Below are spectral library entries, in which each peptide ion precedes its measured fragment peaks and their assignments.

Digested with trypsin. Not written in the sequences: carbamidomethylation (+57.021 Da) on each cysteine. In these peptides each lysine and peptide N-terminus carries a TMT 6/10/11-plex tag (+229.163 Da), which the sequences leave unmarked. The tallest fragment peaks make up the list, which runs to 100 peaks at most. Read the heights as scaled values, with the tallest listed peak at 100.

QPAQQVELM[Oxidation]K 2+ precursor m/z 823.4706
[98.10, 1]
[115.09, 1]
[120.08, 1]
[133.04, 3]
[133.06, 3]
[140.12, 1]
[141.12, 1]
[149.07, 1]
[156.13, 2]
[157.14, 1]
[158.13, 1]
[158.14, 1]
[169.10, 1]
[173.15, 6]
[175.12, 4]
[175.15, 10]
[183.07, 2]
[186.13, 1]
[188.16, 2]
[200.10, 2]
[202.18, 1]
[203.18, 4]
[210.09, 1]
[214.08, 2]
[229.17, 2]
[230.17, 20] "intact tag"
[232.17, 2]
[247.19, 4]
[273.21, 2]
[330.23, 3] "a1"
[358.23, 20] "b1"
[359.23, 2]
[376.27, 4] "y1"
[376.29, 1]
[425.21, 2] "PAQQ internal"
[434.75, 3]
[443.19, 2]
[448.26, 1]
[455.27, 1]
[497.78, 2]
[498.27, 1]
[523.30, 2] "y2"
[524.29, 1]
[526.32, 3] "b3"
[541.29, 2]
[542.31, 2]
[546.38, 1]
[550.30, 2]
[572.40, 5] "y3-64"
[575.80, 1]
[604.35, 2]
[611.33, 2]
[613.86, 1]
[620.32, 2]
[620.83, 2]
[628.84, 1]
[636.39, 5] "y3"
[644.86, 6] "y9(2+)"
[653.32, 2] "PAQQVE internal"
[654.38, 5] "b4"
[656.41, 2]
[675.27, 1]
[701.44, 7] "y4-64"
[712.41, 1]
[726.44, 1]
[749.93, 3]
[756.46, 2]
[756.97, 2]
[757.44, 2]
[766.43, 3]
[777.96, 2]
[778.45, 2]
[782.43, 4] "b5"
[782.97, 3]
[783.45, 4]
[790.97, 8]
[791.40, 1]
[791.47, 100] "precursor-64(2+)"
[797.47, 5]
[801.42, 2]
[814.96, 8] "precursor-17(2+)"
[825.39, 3]
[825.93, 3]
[864.51, 5] "y5"
[868.51, 3]
[881.49, 2]
[881.51, 2] "b6"
[928.56, 2] "y6-64"
[955.54, 1]
[992.57, 3] "y6"
[1010.54, 7] "b7"
[1099.59, 2]
[1123.62, 1] "b8"
[1124.64, 1] "b8+i"
[1186.62, 2]
[1224.71, 6] "y9-64"
[1226.70, 1]
[1257.66, 1]
[1288.72, 6] "y9"
[1488.82, 1]
Assignment confidence: confident

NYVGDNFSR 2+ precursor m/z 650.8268
[101.10, 2]
[112.09, 8] "Imm-R-17"
[113.07, 4]
[115.09, 4]
[116.07, 10]
[120.08, 70] "Imm-F"
[121.08, 8] "Imm-F+i"
[132.07, 2]
[133.10, 2]
[136.07, 10] "Imm-Y"
[145.06, 3] "GD-28 internal"
[157.06, 2]
[157.11, 3] "y1-18"
[157.13, 3]
[158.09, 41] "y1-17"
[159.07, 2]
[159.13, 2]
[167.08, 3]
[173.05, 2] "GD internal"
[173.15, 7]
[175.09, 2]
[175.12, 100] "y1"
[175.16, 3]
[176.16, 9]
[182.09, 3]
[184.11, 2]
[185.10, 3]
[186.09, 4]
[186.15, 6]
[187.09, 6]
[188.09, 4]
[188.16, 19]
[189.10, 6]
[198.08, 3]
[200.07, 3]
[200.10, 2]
[202.12, 4]
[203.10, 5]
[207.11, 6]
[217.10, 3]
[220.13, 3]
[227.11, 4]
[229.17, 3]
[230.08, 6] "DN internal"
[230.17, 49] "intact tag"
[233.09, 2]
[234.12, 9]
[235.11, 2]
[245.12, 16] "y2-17"
[247.20, 6]
[262.15, 7] "y2"
[287.10, 3] "GDN internal"
[316.22, 4] "a1"
[344.21, 14] "b1"
[392.19, 4] "y3-17"
[409.22, 5] "y3"
[479.28, 10] "a2"
[506.24, 5] "y4-17"
[507.28, 23] "b2"
[520.26, 3]
[523.26, 51] "y4"
[533.25, 3]
[578.35, 3] "a3"
[603.26, 3]
[606.35, 19] "b3"
[620.27, 3] "y5-18"
[629.82, 2]
[633.31, 4]
[633.80, 4]
[635.82, 3]
[638.29, 3] "y5"
[641.82, 13] "precursor-18(2+)"
[642.32, 25] "precursor-17(2+)"
[663.36, 11] "b4"
[678.28, 3] "y6-17"
[680.39, 3]
[681.38, 6]
[695.31, 15] "y6"
[696.31, 7]
[706.41, 3]
[761.37, 2] "b5-17"
[777.39, 3]
[778.39, 51] "b5"
[794.38, 19] "y7"
[796.42, 2]
[892.43, 33] "b6"
[957.44, 16] "y8"
[1011.51, 6] "a7"
[1039.51, 8] "b7"
[1054.45, 2]
[1071.49, 13]
[1108.50, 2]
[1125.51, 3]
[1126.49, 2]
[1126.53, 10] "b8"
[1127.50, 4]
[1129.53, 2]
[1142.52, 16]
[1143.52, 30]
[1144.52, 37]
Assignment confidence: confident

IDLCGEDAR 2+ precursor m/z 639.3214
[112.09, 7] "Imm-R-17"
[114.07, 12]
[115.08, 4]
[116.07, 11]
[132.07, 3]
[132.14, 2]
[133.04, 12] "Imm-C(cam)"
[140.08, 3]
[141.11, 5]
[143.12, 2]
[145.07, 2]
[157.11, 3] "y1-18"
[157.13, 5]
[157.14, 3]
[158.09, 37] "y1-17"
[159.07, 7] "GE-28 internal"
[161.14, 2]
[169.10, 2]
[172.09, 2]
[173.15, 9]
[175.12, 77] "y1"
[175.16, 4]
[176.16, 7]
[186.12, 6]
[186.15, 5]
[187.07, 17] "GE internal"
[187.11, 7]
[187.16, 3]
[188.08, 4]
[188.16, 5]
[195.07, 3]
[211.12, 2]
[218.06, 6] "CG internal"
[229.13, 18] "y2-17"
[229.17, 2]
[230.17, 65] "intact tag"
[246.16, 100] "y2"
[256.13, 2]
[315.25, 2] "a1"
[343.25, 6] "b1"
[344.15, 5] "y3-17"
[361.18, 3] "y3"
[376.27, 4]
[393.24, 2]
[458.28, 30] "b2"
[462.13, 3] "CGED internal"
[483.21, 2]
[490.36, 2]
[540.30, 5]
[543.38, 2]
[545.28, 2]
[547.25, 6] "y5"
[561.36, 3]
[571.36, 12] "b3"
[573.36, 2]
[579.85, 2]
[587.33, 2]
[606.86, 3]
[618.31, 2]
[618.39, 2]
[618.81, 4]
[629.88, 2]
[630.31, 3] "precursor-18(2+)"
[630.82, 7]
[631.31, 8]
[631.35, 21]
[658.37, 2]
[675.37, 8]
[690.24, 3]
[703.40, 3] "a4"
[707.27, 6] "y6"
[722.40, 3]
[731.39, 16] "b4"
[759.42, 2]
[787.42, 3]
[788.42, 13] "b5"
[820.36, 22] "y7"
[887.49, 4]
[889.47, 5] "a6"
[901.50, 3]
[917.46, 7] "b6"
[918.36, 2] "y8-17"
[919.36, 3]
[935.39, 20] "y8"
[937.38, 2]
[960.50, 6]
[990.57, 3]
[1032.48, 43] "b7"
[1047.60, 3]
[1048.47, 6]
[1051.55, 2]
[1103.52, 5] "b8"
[1104.58, 2]
[1106.49, 2]
[1118.65, 3]
[1119.51, 8]
[1119.64, 5]
[1120.51, 22]
[1121.66, 7]
[1122.53, 19]
Assignment confidence: confident